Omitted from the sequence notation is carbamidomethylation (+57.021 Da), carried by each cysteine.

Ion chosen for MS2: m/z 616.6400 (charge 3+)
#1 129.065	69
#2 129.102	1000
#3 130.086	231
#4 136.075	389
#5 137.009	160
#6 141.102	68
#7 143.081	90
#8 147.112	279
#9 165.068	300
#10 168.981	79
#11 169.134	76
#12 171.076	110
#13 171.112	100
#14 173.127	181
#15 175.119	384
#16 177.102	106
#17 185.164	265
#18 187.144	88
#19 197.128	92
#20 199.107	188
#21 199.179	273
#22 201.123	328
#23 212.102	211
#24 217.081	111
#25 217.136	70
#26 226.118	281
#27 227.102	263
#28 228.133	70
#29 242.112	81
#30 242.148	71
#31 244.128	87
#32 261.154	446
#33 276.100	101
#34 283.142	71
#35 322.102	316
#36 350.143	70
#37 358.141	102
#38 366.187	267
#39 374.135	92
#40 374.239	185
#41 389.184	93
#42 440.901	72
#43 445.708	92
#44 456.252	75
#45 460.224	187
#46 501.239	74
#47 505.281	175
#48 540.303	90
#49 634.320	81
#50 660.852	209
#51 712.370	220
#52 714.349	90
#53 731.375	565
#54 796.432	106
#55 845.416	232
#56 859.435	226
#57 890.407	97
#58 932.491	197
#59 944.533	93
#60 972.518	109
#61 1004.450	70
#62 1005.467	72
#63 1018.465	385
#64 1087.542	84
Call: M(ox)QLKPM(ox)EINPEMLNK 99%
Modified residues: oxidation on M1 and oxidation on M6
Formula: C78H134N20O25S3
Theoretical neutral mass: 1846.8991 Da
Intensity explained: 39%
Bonds covered: 11 of 14
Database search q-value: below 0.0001
Measured neutral mass: 1846.898 Da
Annotation: 129.102 y1-H2O | 130.086 y1-NH3 | 147.112 y1 | 212.102 b2-CH4SO | 244.128 y2-NH3 | 261.154 y2 | 276.100 b2 | 358.141 internal PEM | 366.187 y6++ | 374.135 internal PM(ox)E | 374.239 y3 | 389.184 b3 | 445.708 b7++ | 505.281 y4 | 634.320 y5 | 714.349 y6-NH3 | 731.375 y6 | 845.416 y7 | 890.407 b7 | 1087.542 y9

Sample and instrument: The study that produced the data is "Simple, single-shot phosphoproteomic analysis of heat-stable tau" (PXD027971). The study's record names Macaca mulatta and Rattus norvegicus. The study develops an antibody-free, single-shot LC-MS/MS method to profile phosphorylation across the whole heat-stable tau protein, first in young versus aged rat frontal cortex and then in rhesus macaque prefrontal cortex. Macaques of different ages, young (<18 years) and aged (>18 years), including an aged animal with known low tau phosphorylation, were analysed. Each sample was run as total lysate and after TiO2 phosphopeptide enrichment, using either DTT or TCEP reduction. Sample conditions: material: dorsolateral prefrontal cortex; time: 25.3 years of age; age group: aged; extract: heat-stable fraction, total lysate (unenriched). The protease here was trypsin. Spectrometer: Q Exactive.